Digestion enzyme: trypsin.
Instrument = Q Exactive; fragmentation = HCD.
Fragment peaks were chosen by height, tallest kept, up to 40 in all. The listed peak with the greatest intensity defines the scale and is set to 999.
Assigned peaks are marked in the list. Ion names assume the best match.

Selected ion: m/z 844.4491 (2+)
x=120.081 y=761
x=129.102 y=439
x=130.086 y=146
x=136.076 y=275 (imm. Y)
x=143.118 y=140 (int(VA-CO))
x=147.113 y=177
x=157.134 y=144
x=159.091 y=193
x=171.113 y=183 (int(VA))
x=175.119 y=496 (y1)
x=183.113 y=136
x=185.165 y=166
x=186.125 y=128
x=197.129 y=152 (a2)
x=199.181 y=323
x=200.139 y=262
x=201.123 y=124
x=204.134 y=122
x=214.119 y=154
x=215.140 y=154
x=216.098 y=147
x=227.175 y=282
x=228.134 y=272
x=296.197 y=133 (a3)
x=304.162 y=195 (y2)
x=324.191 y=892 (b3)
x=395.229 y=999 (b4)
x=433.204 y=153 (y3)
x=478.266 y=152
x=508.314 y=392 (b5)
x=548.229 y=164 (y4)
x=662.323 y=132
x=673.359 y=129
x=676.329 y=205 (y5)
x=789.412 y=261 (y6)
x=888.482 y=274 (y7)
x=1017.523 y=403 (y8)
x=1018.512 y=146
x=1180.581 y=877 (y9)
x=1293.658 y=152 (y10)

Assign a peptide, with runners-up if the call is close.
[Gln->pyro-Glu]-QLVAIYEVLKDEER
Conf.: 99%